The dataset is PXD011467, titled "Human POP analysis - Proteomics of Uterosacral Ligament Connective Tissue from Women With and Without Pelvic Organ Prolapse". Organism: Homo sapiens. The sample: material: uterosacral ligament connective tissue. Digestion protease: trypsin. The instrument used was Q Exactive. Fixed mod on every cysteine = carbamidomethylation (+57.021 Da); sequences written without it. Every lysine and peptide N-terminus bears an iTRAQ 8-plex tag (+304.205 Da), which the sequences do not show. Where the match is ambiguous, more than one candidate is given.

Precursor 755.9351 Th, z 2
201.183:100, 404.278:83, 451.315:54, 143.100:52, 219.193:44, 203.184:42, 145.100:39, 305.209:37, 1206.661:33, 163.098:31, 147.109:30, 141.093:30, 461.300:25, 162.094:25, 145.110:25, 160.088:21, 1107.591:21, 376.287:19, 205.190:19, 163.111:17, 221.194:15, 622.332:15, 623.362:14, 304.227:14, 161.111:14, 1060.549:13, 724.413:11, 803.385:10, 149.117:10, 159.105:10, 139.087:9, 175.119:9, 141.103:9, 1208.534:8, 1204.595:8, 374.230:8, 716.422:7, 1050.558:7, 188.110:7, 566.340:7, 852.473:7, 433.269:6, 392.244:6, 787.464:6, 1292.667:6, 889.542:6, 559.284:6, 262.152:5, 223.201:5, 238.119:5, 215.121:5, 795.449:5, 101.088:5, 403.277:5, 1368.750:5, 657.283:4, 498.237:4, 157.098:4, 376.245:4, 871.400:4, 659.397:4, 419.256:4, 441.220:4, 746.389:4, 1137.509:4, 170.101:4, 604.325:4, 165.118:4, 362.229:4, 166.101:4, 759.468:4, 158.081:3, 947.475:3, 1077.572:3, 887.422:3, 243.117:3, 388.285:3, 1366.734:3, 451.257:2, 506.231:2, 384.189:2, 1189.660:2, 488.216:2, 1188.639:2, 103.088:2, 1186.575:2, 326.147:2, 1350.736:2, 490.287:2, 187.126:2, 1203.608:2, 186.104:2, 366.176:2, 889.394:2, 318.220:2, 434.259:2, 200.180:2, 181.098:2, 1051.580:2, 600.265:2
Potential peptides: {"VGPTGATGDK": "99%"}
Molecular formula: C51[13C]14H111N17[15N]2O21; Cleavages seen: 8 of 9; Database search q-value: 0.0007; From protein: Collagen alpha-2(V) chain (COL5A2, P05997); Residues whose order the peaks leave open: P3-T4
Explained peaks: y1 451.315 | y2 566.340 | y3 623.362 | y4 724.413 | y5 795.449 | y6 852.473 | y8 1050.558 | y9 1107.591 | b1 404.278 | b2 461.300 | b4 659.397 | b5 716.422 | b6 787.464 | b9 1060.549 | a1 376.287 | intact tag 305.209